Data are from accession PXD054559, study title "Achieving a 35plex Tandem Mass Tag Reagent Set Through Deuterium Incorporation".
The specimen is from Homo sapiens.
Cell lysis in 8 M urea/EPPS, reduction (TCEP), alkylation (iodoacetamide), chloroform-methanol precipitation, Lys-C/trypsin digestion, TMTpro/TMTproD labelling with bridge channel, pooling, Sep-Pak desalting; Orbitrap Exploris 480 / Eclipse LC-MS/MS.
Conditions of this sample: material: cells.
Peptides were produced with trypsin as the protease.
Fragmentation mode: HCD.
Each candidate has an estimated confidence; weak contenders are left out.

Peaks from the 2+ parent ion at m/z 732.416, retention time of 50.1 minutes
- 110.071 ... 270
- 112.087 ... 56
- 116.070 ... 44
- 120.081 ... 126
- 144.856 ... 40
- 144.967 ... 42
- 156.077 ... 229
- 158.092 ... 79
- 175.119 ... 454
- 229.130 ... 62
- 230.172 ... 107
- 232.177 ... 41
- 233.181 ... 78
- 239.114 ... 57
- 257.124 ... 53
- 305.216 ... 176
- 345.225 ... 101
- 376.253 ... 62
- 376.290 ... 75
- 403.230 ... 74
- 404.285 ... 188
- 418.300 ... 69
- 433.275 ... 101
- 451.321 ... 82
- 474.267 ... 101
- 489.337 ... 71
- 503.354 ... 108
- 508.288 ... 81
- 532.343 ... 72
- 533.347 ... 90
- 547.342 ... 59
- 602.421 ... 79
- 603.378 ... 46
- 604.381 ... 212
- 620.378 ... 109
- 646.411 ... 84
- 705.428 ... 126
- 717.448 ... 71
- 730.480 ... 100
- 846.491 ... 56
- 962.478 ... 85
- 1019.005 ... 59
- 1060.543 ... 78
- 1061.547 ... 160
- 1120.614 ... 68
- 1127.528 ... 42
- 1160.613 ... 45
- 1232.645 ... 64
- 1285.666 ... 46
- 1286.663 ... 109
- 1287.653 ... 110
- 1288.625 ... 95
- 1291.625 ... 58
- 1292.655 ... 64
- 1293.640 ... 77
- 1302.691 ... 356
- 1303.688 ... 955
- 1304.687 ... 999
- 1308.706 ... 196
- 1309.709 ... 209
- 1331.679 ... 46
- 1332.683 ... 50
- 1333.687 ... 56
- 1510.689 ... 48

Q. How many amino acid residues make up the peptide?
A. Peptide length = 10 residues.

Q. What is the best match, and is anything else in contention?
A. (+304.21)-VVVQMEEVAR
Confidence in the match: 99%

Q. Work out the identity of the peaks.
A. 112.09 [immonium R-NH3], 158.09 [y1-NH3], 175.12 [y1], 229.13 [y2-NH3], 305.22 [whole tag], 345.23 [y3], 376.29 [a1], 404.29 [b1], 474.27 [y4], 503.35 [b2], 602.42 [b3], 730.48 [b4], 1060.54 [y9]

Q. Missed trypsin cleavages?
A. No missed cleavages.

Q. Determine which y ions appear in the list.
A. y1, y3, y4 and y9.

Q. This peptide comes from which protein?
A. Matrix metalloproteinase-15 (MMP15, P51511), residues 613 to 622.